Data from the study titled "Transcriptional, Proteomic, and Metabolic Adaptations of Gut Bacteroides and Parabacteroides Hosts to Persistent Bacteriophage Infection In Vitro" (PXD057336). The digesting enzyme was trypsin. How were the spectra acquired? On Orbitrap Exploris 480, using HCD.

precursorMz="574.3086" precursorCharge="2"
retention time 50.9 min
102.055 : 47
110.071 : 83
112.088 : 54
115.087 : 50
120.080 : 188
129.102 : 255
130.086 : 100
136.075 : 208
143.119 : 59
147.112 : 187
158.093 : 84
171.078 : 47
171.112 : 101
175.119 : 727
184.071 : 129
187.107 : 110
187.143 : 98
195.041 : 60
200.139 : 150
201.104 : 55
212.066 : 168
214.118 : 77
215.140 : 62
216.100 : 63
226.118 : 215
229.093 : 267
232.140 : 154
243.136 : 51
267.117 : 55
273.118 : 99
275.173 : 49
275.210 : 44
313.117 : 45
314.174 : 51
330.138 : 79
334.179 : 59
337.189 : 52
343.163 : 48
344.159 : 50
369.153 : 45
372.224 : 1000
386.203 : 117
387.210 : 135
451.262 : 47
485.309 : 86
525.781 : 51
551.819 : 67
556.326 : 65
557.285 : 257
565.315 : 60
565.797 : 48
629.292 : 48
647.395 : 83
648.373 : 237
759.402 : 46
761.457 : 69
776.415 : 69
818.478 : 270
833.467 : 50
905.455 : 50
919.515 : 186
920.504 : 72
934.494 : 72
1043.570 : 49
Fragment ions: 147.112 = y1 | 275.173 = y2 | 372.224 = y3 | 485.309 = y4 | 648.373 = y5 | 761.457 = y6 | 818.478 = y7 | 919.515 = y8 | 229.093 = b2 | 330.138 = b3 | 129.102 = y1-H2O | 130.086 = y1-NH3 | 451.262 = y8-H2O++ | 212.066 = b2-NH3 | 313.117 = b3-NH3 | 369.153 = b4-H2O | 565.797 = parent-NH3++ | 143.119 = int(GI-CO) | 171.112 = int(GI) | 216.100 = int(NT) | 226.118 = int(PQ) | 273.118 = int(NTG) | 334.179 = int(GIY) | 386.203 = int(NTGI) | 136.075 = imm. Y
Candidate peptides:
#1 NNTGIYIPQK - near certain
PTMs: none; Calculated mass: 1146.6033 Da; Intensity explained: 52%; Cleavages seen: 8 of 9; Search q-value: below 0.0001